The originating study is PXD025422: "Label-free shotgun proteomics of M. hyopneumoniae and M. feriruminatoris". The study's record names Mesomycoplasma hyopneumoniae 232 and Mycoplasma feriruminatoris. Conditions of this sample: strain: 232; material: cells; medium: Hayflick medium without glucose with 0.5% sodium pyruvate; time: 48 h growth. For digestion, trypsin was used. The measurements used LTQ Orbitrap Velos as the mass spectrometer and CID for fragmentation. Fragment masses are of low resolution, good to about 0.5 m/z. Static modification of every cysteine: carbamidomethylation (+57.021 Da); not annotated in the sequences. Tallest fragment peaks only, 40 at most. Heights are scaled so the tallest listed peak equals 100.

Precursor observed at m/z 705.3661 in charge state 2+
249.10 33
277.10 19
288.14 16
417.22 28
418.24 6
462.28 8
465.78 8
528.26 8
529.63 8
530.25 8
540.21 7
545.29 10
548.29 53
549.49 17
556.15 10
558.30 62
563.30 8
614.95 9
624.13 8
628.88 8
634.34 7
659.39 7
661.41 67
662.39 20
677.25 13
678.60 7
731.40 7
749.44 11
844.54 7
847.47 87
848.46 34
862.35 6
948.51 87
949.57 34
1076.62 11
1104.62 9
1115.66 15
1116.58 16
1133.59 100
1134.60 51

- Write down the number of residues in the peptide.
  The peptide is 11 residues long.

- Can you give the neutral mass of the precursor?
  By the relation M = (m/z − 1.00728) × 2, M is 1408.718 Da.

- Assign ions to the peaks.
  288.14: y2 +IR, 417.22: y3 +E, 548.29: y4 +M, 661.41: y5 +L, 847.47: y6 +W, 948.51: y7 +T, 1076.62: y8 +Q, 1133.59: y9 +G, 624.13: y10²⁺ +L, 277.10: b2 +YL, 462.28: b4 +GQ, 563.30: b5 +T, 749.44: b6 +W, 862.35: b7 +L, 530.25: y4-H2O, 465.78: y7-H2O²⁺, 1115.66: y9-H2O, 1116.58: y9-NH3, 614.95: y10-H2O²⁺, 545.29: b5-H2O, 731.40: b6-H2O, 844.54: b7-H2O, 1104.62: b9-H2O, 249.10: a2, 418.24: y3 M+1, 549.49: y4 M+1, 662.39: y5 M+1, 848.46: y6 M+1, 949.57: y7 M+1, 1134.60: y9 M+1

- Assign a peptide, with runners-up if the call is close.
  {"YLGQTWLMEIR": "firm"}

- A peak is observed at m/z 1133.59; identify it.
  Ion y9 is the peak at m/z 1133.59: the last 9 residues (GQTWLMEIR), charge 1+.

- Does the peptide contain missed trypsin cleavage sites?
  No.

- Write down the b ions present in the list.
  b2, b4, b5, b6 and b7.